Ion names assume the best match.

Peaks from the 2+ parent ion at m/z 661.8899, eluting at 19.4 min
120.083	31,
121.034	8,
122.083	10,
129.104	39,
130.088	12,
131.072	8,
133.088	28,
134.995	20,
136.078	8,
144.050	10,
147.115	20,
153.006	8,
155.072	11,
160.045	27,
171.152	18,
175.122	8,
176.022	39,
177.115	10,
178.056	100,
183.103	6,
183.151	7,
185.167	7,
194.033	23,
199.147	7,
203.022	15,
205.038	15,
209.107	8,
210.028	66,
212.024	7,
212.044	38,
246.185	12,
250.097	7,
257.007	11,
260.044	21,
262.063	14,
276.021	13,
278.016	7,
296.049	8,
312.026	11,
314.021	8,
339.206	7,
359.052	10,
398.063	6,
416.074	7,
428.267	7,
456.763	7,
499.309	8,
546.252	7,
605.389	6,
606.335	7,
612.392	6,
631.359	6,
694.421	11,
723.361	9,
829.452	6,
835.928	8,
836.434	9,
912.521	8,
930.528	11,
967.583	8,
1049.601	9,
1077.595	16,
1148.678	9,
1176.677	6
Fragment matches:
mz,ion
147.115,y1 +K
246.185,y2 +V
930.528,b8
1077.595,b9 +F
1176.677,b10 +V
129.104,y1-H2O
130.088,y1-NH3
912.521,b8-H2O
456.763,b8-H2O^2
1049.601,a9
1148.678,a10
120.083,imm F
Interpretation: LRQIFNGTFVK, 90%
Theoretical neutral mass: 1321.7507 Da
Error: +11.0 ppm
Intensity explained: 20%
Bonds covered: 3 of 10
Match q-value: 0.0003
Residues the ladder does not order: L1-T8

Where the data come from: The specimen is from Mus musculus. The study asks which proteins interact with the endonuclease DICER in male germ cells, as part of work on DICER's role in processing pericentric major satellite repeat transcripts during spermatogenesis. DICER was immunoprecipitated from juvenile mouse testis lysate in two replicates and compared with a rabbit IgG control immunoprecipitation. Anti-DICER or rabbit IgG immunoprecipitation from 17–18 dpp testis lysate, on-bead trypsin digestion; Easy-nLC1200 C18 nanoLC, 30 min gradient, Q Exactive HF-X data-dependent HCD top10; Mascot/Proteome Discoverer search. Sample conditions: material: testis lysate; time: 17-18 days postpartum; treatment: anti-DICER immunoprecipitation; extract: immunoprecipitate, on-bead trypsin digest. Digest: trypsin. The peptide ions were fragmented by HCD; the mass spectrometer was Q Exactive HF-X.